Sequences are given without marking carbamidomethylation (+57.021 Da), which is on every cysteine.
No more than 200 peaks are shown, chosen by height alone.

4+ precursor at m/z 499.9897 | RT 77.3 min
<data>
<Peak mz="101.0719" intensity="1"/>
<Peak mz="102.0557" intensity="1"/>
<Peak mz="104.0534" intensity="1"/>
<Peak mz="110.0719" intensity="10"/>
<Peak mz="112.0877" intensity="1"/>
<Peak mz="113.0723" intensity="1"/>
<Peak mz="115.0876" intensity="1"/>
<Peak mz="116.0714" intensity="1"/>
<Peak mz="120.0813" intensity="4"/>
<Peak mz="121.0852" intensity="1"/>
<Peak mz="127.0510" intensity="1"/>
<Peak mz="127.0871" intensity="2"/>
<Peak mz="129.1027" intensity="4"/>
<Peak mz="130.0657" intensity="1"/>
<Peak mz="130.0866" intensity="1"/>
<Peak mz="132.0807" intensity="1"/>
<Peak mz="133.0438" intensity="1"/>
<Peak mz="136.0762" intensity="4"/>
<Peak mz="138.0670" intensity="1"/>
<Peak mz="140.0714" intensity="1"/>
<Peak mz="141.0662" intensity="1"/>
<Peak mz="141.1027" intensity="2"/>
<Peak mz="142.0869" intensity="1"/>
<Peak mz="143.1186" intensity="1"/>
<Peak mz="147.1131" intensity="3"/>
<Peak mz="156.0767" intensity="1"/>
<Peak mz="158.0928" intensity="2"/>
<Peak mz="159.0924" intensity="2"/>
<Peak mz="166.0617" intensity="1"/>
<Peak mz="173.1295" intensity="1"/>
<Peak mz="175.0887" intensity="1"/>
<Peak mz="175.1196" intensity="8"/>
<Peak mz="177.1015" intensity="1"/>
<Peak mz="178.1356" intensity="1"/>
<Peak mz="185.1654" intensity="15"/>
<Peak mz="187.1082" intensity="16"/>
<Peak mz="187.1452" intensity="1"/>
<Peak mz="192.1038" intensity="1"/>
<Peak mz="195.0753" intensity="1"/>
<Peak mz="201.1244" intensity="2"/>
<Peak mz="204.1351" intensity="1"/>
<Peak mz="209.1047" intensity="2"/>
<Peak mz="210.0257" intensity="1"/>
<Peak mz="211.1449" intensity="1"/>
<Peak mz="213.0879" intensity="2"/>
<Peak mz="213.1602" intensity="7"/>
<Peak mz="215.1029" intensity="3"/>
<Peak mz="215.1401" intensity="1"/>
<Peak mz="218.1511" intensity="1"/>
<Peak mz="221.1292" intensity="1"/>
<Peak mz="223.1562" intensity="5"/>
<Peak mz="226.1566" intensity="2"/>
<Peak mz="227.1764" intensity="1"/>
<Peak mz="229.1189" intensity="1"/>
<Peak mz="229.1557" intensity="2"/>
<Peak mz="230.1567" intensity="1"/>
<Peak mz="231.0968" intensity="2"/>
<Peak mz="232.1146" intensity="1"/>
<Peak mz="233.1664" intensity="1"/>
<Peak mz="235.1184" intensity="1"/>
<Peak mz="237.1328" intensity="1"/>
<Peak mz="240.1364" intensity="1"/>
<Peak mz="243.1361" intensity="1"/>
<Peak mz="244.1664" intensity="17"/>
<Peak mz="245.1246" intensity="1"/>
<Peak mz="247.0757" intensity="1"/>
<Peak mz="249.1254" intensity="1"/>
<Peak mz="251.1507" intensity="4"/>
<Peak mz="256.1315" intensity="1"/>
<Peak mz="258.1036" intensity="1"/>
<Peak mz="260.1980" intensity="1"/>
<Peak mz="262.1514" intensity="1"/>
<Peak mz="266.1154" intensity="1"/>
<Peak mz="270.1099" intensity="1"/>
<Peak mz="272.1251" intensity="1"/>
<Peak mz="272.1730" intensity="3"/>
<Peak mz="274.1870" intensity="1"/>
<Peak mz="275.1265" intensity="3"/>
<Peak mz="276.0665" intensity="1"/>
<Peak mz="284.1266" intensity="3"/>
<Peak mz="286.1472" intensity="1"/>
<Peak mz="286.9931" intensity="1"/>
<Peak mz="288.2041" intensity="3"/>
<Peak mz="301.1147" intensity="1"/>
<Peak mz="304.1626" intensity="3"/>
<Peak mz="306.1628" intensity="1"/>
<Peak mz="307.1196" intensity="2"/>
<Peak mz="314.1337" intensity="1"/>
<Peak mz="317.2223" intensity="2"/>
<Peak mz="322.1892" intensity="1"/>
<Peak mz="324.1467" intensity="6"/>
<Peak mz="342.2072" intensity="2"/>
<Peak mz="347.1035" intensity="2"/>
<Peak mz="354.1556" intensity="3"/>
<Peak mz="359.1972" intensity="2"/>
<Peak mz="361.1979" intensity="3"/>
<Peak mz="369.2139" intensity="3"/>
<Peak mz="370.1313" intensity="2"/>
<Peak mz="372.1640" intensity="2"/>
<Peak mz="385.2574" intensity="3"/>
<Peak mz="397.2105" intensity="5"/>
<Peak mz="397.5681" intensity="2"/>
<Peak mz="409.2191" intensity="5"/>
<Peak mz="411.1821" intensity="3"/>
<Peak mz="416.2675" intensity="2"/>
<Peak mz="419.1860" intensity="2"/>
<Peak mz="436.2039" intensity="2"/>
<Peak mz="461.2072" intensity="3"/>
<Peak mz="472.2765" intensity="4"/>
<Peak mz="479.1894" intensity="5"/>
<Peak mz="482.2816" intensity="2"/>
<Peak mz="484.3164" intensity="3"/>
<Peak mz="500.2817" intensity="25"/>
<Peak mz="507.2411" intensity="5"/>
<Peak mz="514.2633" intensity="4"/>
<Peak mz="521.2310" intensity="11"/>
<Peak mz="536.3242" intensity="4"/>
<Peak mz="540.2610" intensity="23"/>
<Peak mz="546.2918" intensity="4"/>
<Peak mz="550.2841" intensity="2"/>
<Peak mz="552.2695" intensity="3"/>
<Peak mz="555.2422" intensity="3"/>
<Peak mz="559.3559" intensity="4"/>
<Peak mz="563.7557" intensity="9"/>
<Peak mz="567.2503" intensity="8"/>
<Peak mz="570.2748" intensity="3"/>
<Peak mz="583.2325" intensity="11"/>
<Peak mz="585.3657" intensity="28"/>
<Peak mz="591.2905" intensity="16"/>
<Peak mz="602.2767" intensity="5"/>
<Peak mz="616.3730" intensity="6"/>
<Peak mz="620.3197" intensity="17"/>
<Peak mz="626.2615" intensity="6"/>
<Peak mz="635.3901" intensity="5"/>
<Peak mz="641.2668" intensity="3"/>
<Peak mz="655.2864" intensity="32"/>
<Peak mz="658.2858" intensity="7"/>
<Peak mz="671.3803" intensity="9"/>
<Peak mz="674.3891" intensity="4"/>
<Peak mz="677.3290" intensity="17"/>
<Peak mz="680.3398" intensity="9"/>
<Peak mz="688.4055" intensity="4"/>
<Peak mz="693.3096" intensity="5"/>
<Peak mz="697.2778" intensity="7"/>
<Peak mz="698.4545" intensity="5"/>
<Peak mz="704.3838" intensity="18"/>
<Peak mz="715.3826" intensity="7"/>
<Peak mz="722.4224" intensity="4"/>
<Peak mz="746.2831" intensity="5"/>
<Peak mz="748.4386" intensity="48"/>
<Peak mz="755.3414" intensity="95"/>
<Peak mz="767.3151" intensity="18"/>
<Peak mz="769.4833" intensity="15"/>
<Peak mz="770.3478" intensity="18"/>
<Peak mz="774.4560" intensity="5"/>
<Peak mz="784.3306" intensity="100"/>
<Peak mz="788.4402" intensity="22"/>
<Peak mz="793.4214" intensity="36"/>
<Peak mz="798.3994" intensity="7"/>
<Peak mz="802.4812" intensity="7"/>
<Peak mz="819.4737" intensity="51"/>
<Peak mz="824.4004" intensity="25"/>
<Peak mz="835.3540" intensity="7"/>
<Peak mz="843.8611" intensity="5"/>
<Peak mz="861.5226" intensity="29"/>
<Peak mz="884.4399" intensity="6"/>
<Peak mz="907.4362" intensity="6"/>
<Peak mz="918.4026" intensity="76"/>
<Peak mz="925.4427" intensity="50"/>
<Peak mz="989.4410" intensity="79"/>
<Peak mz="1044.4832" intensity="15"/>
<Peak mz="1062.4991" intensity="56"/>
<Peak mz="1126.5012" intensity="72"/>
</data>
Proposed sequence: LVVNADCVHAYPHCWR
Certainty: confident
Modified residues: only the fixed ones; Elemental formula: C88H129N27O23S2; Calculated monoisotopic mass: 1995.9196 Da; Precursor error: +5.0 ppm; Matched intensity: 34%; Bonds covered: 10 of 15; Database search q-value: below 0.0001; Observed mass: 1995.930 Da; Order not fixed by the main ion series: L1-V2, V3-D6, C7-V8
Peak assignments:
755.3414: y5
989.4410: y7
918.4026: y6
1126.5012: y8
1062.4991: b10-NH3
540.2610: b10^2
185.1654: a2
521.2310: y3
110.0719: imm H
563.7557: y8^2
175.1196: y1
658.2858: y4
213.1602: b2
693.3096: y10^2
136.0762: imm Y
555.2422: y8-NH3^2
641.2668: y4-NH3
361.1979: y2
158.0928: y1-NH3
372.1640: internal HAY
159.0924: imm W
347.1035: internal ADC
301.1147: internal NAD
133.0438: imm C(cam)
112.0877: imm R-NH3

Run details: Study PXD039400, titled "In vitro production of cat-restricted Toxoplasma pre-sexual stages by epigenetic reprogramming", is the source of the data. Species listed for the study: Homo sapiens and Toxoplasma gondii RH. Conditions of this sample: strain: RH AP2XII-1 mAID / AP2XI-2 mAID; material: infected human foreskin fibroblast cells; genotype: AP2XII-1 and AP2XI-2 conditional double knockdown (auxin-inducible degron); treatment: indole-3-acetic acid (AP2 depletion); time: 48 h; medium: DMEM with 10% fetal bovine serum. Proteins were cut into peptides with trypsin. Tandem mass spectra were obtained on Q Exactive HF.